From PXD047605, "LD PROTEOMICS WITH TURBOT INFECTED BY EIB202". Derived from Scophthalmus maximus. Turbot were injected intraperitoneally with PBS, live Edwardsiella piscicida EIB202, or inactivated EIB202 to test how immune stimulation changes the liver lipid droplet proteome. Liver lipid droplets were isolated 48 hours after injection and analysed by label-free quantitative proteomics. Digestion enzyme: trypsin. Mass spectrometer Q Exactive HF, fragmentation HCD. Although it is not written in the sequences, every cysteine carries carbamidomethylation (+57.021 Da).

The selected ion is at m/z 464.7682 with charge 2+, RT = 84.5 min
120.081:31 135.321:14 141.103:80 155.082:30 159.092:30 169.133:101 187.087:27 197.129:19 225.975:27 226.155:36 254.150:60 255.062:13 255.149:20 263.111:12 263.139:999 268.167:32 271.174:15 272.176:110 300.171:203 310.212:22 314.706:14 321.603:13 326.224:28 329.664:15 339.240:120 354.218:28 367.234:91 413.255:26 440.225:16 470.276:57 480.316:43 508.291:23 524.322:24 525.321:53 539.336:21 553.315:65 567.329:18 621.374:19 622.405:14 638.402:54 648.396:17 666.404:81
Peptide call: LWIGPVPF (95%)
Calculated mass: 927.5218 Da | Matched intensity: 72% | Backbone bonds with an ion: 5 of 7 | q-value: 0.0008 | Neutral mass: 927.522 Da | Peptide ends: one end was not made by the enzyme
Matched peaks:
imm(F)	120.081
internal GP	155.082
imm(W)	159.092
internal PV-CO	169.133
internal PV	197.129
internal GPV	254.150
y2	263.139
internal IGP	268.167
a2	272.176
b2	300.171
internal IGPV	367.234
b3	413.255
b4	470.276
a5	539.336
b5	567.329
a6	638.402
b6	666.404